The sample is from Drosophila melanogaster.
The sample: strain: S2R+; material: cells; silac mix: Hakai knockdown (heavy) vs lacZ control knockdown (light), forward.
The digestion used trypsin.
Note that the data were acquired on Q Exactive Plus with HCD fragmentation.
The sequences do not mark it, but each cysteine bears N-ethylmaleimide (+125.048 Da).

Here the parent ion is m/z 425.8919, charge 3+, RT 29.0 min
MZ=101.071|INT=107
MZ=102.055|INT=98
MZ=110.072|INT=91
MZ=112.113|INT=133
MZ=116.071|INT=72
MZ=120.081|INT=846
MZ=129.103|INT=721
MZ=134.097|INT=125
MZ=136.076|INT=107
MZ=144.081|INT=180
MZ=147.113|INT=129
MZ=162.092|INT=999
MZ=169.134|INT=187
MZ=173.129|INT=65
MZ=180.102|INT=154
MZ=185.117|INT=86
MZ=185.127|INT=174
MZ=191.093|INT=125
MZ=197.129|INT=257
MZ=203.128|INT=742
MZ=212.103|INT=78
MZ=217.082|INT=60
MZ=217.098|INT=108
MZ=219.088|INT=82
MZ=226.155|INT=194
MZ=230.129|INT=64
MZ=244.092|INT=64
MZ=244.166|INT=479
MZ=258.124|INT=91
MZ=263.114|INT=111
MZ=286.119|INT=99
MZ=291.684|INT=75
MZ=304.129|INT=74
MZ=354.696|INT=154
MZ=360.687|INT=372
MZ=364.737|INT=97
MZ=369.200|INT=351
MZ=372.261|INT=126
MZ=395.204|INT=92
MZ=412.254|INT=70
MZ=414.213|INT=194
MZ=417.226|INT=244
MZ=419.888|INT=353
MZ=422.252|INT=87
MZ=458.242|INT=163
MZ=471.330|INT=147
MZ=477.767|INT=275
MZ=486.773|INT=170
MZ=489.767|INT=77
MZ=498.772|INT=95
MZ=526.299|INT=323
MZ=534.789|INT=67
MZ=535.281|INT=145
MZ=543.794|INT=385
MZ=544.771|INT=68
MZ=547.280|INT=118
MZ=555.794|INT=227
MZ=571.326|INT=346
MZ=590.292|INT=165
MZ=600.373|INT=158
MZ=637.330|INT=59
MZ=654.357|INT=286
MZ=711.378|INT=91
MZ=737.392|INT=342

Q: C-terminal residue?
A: Lysine (K).

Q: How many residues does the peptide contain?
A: It has 10 residues.

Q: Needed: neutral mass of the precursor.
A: By the relation M = (m/z − 1.00728) × 3, M is 1274.654 Da.

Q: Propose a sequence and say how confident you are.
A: [Acetyl]-FNEDKEVKPK (0.85)

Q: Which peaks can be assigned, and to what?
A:
immonium E: 102.055
immonium F: 120.081
y1-H2O: 129.103
y1: 147.113
a1: 162.092
y2-H2O: 226.155
y2: 244.166
b2-H2O: 286.119
y5-H2O++: 291.684
b2: 304.129
y6++: 364.737
y3: 372.261
precursor-H2O+++: 419.888
y7++: 422.252
y4: 471.330
y8-H2O++: 477.767
y8++: 486.773
y9-H2O++: 534.789
y9-NH3++: 535.281
y9++: 543.794
y5: 600.373

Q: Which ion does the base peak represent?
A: m/z 162.092 is a1: the first residue (F), charge 1+, minus CO.

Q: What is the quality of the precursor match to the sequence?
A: The expected m/z is 425.8908, making the error +2.5 ppm.

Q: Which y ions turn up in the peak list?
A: y1, y2, y3, y4, y5, y6, y7, y8 and y9.

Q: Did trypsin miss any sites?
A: It contains 1, located after K5.